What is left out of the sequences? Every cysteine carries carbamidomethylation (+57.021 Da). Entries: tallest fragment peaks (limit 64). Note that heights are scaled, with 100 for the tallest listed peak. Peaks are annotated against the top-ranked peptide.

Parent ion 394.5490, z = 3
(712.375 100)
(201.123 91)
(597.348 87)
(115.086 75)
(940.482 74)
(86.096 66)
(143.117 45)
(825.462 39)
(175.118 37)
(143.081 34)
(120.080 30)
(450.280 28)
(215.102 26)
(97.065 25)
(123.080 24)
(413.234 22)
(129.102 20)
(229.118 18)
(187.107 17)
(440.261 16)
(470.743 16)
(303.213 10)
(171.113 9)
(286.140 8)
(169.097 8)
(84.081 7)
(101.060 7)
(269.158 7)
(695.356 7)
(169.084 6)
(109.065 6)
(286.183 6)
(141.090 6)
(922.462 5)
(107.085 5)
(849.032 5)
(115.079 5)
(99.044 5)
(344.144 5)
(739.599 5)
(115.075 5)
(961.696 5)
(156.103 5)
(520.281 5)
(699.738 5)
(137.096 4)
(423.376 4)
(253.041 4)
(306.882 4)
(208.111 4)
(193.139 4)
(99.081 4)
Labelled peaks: 175.12 y1 +R; 303.21 y2 +K; 450.28 y3 +F; 597.35 y4 +F; 712.38 y5 +D; 825.46 y6 +L; 413.23 y6++; 940.48 y7 +D; 470.74 y7++; 520.28 y8++ +V; 143.08 b2 +AA; 286.18 y2-NH3; 695.36 y5-NH3; 115.09 a2; 143.12 int. AV-CO; 171.11 int. AV; 187.11 int. VD-CO; 201.12 int. DL-CO; 215.10 int. VD; 229.12 int. DL; 286.14 int. AVD; 344.14 int. DLD; 84.08 immonium K-NH3; 86.10 immonium L/I; 120.08 immonium F
Peptide call: AAVDLDFFKR
Chance of being right: 99%
Could also be: none
PTMs: none | Theoretical neutral mass: 1180.6241 Da | Source protein: ABCD3 (MEDL_44796, A0A8S3TNV2) | Location: 56-65 | Protein's organism: Mytilus edulis

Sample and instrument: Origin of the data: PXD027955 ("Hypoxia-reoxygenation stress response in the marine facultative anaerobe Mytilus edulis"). Organism of origin: Mytilus edulis. Recorded for this sample: material: digestive gland mitochondria; extract: phosphoprotein enrichment; treatment: normoxic control. The protease used was trypsin. Which instrument? Q Exactive.